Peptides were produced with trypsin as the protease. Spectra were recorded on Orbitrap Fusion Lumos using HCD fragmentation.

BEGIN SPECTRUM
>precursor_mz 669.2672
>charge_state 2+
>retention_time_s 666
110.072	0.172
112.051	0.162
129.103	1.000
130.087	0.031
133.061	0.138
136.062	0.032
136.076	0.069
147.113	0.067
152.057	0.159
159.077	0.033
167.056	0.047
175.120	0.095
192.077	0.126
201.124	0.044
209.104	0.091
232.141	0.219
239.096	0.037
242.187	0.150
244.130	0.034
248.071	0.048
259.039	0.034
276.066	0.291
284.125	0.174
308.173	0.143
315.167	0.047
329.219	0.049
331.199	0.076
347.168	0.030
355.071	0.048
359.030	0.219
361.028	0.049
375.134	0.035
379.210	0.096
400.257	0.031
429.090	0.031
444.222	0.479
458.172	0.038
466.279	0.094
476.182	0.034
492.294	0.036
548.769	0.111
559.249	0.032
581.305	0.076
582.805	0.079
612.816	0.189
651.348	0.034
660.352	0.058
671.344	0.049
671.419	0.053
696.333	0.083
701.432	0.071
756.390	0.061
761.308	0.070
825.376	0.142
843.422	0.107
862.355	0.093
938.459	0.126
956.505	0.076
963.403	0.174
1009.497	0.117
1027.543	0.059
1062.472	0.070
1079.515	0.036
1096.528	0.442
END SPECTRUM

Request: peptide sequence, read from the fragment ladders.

Precursor at m/z 669.2672 and 2+, hence neutral mass 1336.520 Da.

y series, read from the C-terminus, beginning at water plus a proton (19.018):
y1 175.120: +156.102 = R
y2 232.141: +57.021 = G
y3 347.168: +115.027 = maybe D
y4 444.222: +97.054 = P
y5 559.249: +115.027 = D
y7 761.308: +202.059 = a gap that may be A + M, or D + S (this step gives no order)
y8 862.355: +101.047 = T
y9 963.403: +101.048 = T
y10 1062.472: +99.069 = V
Last y ion to whole peptide (MH+): 275.06 = a gap that may be C(+57.02) + D (this step gives no order)

The b-ion series, read from the N-terminus, with a start of 1.007 (one proton):
b2 276.066: +275.059 = a gap that may be C(+57.02) + D (this step gives no order)
b3 375.134: +99.068 = V
b4 476.182: +101.048 = T

Partial sequence: [275.059 Da]VTT[202.059 Da]DP[115.027 Da]GR.

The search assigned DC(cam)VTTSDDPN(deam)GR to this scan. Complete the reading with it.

275.059 = DC(cam) (calculated 275.058)
202.059 = SD (calculated 202.059)
115.027 = N(deam) (calculated 115.027)
Calculated mass 1336.520 Da; observed 1336.520 Da.

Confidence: almost certain
Fragment ions: y4 at 444.222; b2 at 276.066; y2 at 232.141; y9 at 963.403; y1 at 175.120; y8 at 862.355; y7 at 761.308; y10 at 1062.472; a2 at 248.071; b4-H2O at 458.172; b3 at 375.134; b4 at 476.182; y5 at 559.249; y3 at 347.168